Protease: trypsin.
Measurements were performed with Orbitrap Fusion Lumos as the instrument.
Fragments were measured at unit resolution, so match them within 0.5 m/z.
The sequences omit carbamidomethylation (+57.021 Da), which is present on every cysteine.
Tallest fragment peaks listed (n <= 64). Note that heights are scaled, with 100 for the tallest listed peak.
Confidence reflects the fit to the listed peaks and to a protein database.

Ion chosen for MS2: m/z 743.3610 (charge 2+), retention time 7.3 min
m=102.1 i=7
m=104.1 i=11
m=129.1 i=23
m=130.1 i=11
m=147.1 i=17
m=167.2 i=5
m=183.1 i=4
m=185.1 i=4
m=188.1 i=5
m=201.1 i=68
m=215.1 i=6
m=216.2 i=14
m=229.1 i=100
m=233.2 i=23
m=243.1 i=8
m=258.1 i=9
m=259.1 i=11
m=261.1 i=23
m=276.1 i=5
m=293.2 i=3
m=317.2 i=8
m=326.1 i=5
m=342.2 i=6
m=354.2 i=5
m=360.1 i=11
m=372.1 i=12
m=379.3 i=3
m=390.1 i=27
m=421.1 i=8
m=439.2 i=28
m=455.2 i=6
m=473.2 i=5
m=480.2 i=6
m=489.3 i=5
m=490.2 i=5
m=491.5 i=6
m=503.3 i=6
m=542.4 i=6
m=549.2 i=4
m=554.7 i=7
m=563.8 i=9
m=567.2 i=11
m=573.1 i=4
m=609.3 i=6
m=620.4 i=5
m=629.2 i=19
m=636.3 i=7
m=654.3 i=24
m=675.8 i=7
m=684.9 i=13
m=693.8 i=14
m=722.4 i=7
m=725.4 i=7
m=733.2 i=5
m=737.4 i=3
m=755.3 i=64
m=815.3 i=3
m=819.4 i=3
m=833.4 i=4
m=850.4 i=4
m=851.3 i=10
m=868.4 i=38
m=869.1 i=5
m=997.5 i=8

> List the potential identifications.
  VEMEELTSKYEK (confidence 99%)

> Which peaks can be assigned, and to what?
104.1 imm M; 129.1 y1-H2O; 147.1 y1; 201.1 a2; 229.1 b2; 258.1 y2-H2O; 259.1 y2-NH3; 276.1 y2; 342.2 b3-H2O; 360.1 b3; 421.1 y3-H2O; 439.2 y3; 489.3 b4; 549.2 y4-H2O; 563.8 y9^2; 567.2 y4; 629.2 y10^2; 636.3 y5-H2O; 654.3 y5; 684.9 y11-H2O^2; 693.8 y11^2; 737.4 y6-H2O; 755.3 y6; 850.4 y7-H2O; 851.3 y7-NH3; 868.4 y7; 997.5 y8

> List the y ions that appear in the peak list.
y1, y2, y3, y4, y5, y6, y7, y8, y9, y10 and y11.

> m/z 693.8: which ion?
Assignment for m/z 693.8: y11^2, i.e. the last 11 residues (EMEELTSKYEK), charge 2+.

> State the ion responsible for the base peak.
m/z 229.1 represents b2, namely the first 2 residues (VE), charge 1+.

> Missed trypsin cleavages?
Yes; the enzyme missed 1, after K9.